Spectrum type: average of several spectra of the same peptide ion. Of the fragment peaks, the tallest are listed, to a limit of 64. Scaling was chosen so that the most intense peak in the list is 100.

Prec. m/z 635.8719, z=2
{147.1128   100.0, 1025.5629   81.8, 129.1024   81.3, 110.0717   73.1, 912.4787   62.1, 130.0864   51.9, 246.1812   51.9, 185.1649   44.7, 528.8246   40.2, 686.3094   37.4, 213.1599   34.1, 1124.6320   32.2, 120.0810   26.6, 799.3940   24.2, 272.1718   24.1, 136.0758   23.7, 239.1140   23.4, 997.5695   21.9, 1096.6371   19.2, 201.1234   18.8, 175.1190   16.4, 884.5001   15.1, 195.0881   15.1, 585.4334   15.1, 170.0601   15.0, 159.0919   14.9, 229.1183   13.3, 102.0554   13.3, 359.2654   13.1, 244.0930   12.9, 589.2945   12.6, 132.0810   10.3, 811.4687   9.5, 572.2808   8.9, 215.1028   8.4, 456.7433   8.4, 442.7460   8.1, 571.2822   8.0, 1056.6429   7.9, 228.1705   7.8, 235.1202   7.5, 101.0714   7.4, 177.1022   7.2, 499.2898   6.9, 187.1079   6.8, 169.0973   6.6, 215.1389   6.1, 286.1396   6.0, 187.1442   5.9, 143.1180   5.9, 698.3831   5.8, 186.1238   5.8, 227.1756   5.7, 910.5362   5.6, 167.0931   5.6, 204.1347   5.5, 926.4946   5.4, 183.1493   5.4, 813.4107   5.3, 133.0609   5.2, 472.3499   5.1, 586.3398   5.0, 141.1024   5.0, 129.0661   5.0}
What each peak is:
- 102.0554: E immonium
- 129.1024: y1-H2O
- 130.0864: y1-NH3
- 147.1128: y1
- 185.1649: int. LV-CO
- 187.1079: a2
- 201.1234: int. N(deam)L-CO
- 213.1599: int. LV
- 215.1028: b2
- 227.1756: int. LL
- 228.1705: y2-H2O
- 229.1183: int. N(deam)L
- 246.1812: y2
- 286.1396: b3
- 359.2654: y3
- 456.7433: b8++
- 472.3499: y4
- 528.8246: y9++
- 571.2822: b5
- 585.4334: y5
- 586.3398: y10++
- 686.3094: b6
- 799.3940: b7
- 912.4787: b8
- 997.5695: a9
- 1025.5629: b9
- 1056.6429: y9
- 1096.6371: a10
- 1124.6320: b10
Proposed peptides:
- VDAERN(deam)LLLVK: secure, 99%
PTMs: deamidation on N6
Calculated mass: 1269.7293 Da
Share of listed intensity explained: 66%
Protein: Large ribosomal subunit protein uL3 (rplC, P60438)
Location: 180-190
Organism: Escherichia coli
Order not fixed by the main ion series: E4-R5

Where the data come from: In terms of species, the sample is from Escherichia coli. Note that fragmentation was by HCD.